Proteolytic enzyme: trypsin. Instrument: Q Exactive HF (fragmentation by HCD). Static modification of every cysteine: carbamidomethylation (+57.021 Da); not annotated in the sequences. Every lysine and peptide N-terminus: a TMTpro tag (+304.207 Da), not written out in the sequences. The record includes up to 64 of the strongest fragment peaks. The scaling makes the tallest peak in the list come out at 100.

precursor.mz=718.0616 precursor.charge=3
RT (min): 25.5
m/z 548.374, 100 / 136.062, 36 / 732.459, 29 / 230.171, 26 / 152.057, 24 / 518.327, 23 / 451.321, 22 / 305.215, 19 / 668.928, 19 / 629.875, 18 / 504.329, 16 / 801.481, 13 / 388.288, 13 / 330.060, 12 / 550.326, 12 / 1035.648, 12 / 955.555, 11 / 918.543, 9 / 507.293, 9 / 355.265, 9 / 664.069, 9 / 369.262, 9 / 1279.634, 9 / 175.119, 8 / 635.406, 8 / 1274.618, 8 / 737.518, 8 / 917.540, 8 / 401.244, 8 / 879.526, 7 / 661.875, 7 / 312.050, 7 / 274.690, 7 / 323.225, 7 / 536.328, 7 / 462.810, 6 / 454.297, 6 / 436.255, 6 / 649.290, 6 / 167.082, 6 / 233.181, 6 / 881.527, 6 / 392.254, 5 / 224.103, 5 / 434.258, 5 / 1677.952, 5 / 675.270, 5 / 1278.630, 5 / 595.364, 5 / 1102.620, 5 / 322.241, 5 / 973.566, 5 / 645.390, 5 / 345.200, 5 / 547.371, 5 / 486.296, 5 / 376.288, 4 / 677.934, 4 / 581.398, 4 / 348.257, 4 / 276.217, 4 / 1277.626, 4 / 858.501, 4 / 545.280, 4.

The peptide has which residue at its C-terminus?
Lysine [K].

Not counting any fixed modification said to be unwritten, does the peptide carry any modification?
Yes, report oxidation on M2 and phosphorylation on S7.

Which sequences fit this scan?
KM(+15.99)SQPGS(+79.97)PSPK - confident

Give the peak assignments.
451.32 → y1
548.37 → y2
274.69 → y2(2+)
635.41 → y3
732.46 → y4
737.52 → b1
369.26 → b1(2+)
486.30 → b3(2+)
550.33 → b4(2+)
801.48 → y5-H3PO4
401.24 → y5-H3PO4(2+)
858.50 → y6-H3PO4
955.56 → y7-H3PO4
1035.65 → b4-CH4SO
661.88 → b7-H3PO4(2+)
305.22 → intact tag

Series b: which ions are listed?
b1, b3 and b4.

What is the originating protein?
Chromodomain-helicase-DNA-binding protein 4 (Chd4, Q6PDQ2), residues 1522 to 1532.